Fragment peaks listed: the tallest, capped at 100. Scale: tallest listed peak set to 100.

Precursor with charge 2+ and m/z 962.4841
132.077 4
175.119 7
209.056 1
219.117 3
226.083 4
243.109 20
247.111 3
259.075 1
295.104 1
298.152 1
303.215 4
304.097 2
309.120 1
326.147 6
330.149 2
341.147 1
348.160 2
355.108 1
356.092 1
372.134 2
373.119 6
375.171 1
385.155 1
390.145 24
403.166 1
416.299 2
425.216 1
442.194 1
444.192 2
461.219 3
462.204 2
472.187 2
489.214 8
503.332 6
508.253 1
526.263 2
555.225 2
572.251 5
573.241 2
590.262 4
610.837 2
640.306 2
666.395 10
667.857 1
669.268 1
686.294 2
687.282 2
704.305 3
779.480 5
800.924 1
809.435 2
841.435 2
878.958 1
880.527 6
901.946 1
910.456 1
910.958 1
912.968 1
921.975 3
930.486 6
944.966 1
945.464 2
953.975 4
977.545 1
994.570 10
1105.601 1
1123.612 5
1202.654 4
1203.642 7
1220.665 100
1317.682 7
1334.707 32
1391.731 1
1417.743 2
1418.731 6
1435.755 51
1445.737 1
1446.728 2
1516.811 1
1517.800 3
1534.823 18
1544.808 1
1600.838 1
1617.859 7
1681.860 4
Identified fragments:
175.119 → y1 +R
303.215 → y2 +K
416.299 → y3 +I
503.332 → y4 +S
666.395 → y5 +Y
779.480 → y6 +I
880.527 → y7 +T
994.570 → y8 +N
1123.612 → y9 +E
1220.665 → y10 +P
610.837 → y10²⁺
1334.707 → y11 +N
667.857 → y11²⁺
1435.755 → y12 +T
1534.823 → y13 +V
1681.860 → y14 +M[+15.9949]
841.435 → y14²⁺
243.109 → b2 +NQ
390.145 → b3 +M[+15.9949]
489.214 → b4 +V
590.262 → b5 +T
704.305 → b6 +N
977.545 → y8-NH3
1105.601 → y9-H2O
1202.654 → y10-H2O
1203.642 → y10-NH3
1317.682 → y11-NH3
1417.743 → y12-H2O
1418.731 → y12-NH3
1516.811 → y13-H2O
1517.800 → y13-NH3
1617.859 → y14-CH4SO
809.435 → y14-CH4SO²⁺
226.083 → b2-NH3
326.147 → b3-CH4SO
372.134 → b3-H2O
373.119 → b3-NH3
425.216 → b4-CH4SO
472.187 → b4-NH3
526.263 → b5-CH4SO
572.251 → b5-H2O
573.241 → b5-NH3
640.306 → b6-CH4SO
686.294 → b6-H2O
687.282 → b6-NH3
461.219 → a4
930.486 → precursor-CH4SO²⁺
953.975 → precursor-NH3²⁺
219.117 → internal M[+15.9949]V-CO
247.111 → internal M[+15.9949]V
330.149 → internal M[+15.9949]VT-H2O
341.147 → internal NPE
348.160 → internal M[+15.9949]VT
375.171 → internal QM[+15.9949]V
442.194 → internal TNPE
462.204 → internal M[+15.9949]VTN
Potential peptides:
#1 NQM[+15.9949]VTNPENTIYSIKR (prob. 0.99)
Modified residues: oxidation on M3; Formula: C81H134N24O28S; Mass error: +0.8 ppm; Intensity explained: 91%; Observed mass: 1922.954 Da

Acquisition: In terms of species, the sample is from Borreliella burgdorferi. Conditions of this sample: run type: fraction series; strain: B31-5A4; extract: total proteome, high pH reversed-phase fractionation; fraction: fraction 4.